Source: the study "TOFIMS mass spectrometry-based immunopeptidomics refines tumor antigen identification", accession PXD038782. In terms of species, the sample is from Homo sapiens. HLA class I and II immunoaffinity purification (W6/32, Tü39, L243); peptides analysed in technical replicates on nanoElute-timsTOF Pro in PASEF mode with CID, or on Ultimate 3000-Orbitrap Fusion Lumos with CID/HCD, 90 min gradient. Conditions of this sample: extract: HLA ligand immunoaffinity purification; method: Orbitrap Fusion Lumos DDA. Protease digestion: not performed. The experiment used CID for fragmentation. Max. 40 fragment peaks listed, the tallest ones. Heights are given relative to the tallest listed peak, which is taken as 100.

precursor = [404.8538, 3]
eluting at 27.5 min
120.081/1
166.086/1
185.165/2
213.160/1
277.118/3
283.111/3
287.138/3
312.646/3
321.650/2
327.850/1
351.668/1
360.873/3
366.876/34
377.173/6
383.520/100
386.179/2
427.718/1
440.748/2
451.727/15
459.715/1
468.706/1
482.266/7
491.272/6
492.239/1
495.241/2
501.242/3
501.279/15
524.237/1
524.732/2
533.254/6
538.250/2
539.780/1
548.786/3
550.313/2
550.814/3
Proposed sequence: M[Oxidation]YISNRHEF, probability 90%
Modified residues: oxidation on M1
Chemical formula: C53H77N15O16S
Precursor error: +0.2 ppm
Matched intensity: 56%
Bonds covered: 5 of 8
Protein match: Procollagen-lysine,2-oxoglutarate 5-dioxygenase 2 (PLOD2, O00469)
Residues: 504-512
Organism: Homo sapiens
Fragment ions:
* 383.52 = p-CH4SO(3+)
* 451.73 = y7(2+)
* 533.25 = y8(2+)
* 283.11 = a2
* 277.12 = y2-H2O
* 386.18 = y6-H2O(2+)
* 524.24 = b8(2+)
* 459.72 = b7(2+)
* 120.08 = imm. F
* 166.09 = y1
* 351.67 = y5(2+)